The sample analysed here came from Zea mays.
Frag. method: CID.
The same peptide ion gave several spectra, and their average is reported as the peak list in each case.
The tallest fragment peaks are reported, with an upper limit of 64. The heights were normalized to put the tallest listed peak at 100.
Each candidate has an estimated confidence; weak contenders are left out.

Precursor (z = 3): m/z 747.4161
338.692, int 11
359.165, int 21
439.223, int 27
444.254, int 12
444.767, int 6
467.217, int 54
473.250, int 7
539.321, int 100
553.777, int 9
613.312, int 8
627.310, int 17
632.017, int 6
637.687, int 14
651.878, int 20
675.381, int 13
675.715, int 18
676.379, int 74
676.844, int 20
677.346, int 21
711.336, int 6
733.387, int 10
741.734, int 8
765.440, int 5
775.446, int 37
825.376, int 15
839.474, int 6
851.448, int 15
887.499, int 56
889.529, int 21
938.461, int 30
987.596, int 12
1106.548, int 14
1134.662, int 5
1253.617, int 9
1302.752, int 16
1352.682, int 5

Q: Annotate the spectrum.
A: 338.692 y6^2+, 359.165 int(PFN), 439.223 a4, 444.767 y8^2+, 467.217 b4, 539.321 y5, 553.777 b10^2+, 627.310 b11^2+, 637.687 y17^3+, 651.878 y12^2+, 675.381 y18^3+, 675.715 y18^3+ isotope, 676.379 y6, 676.844 b12^2+, 677.346 b12^2+ isotope, 711.336 b6, 733.387 b13^2+, 741.734 prec-NH3^3+, 765.440 y14^2+, 775.446 y7, 825.376 b7, 851.448 b15^2+, 887.499 y16^2+, 938.461 b8, 987.596 y9, 1106.548 b10, 1134.662 y10, 1253.617 b11, 1302.752 y12, 1352.682 b12

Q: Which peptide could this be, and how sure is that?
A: TDLHPFNIPAFVLVHPVAPR
Probability correct: 0.99
Competing matches: n/a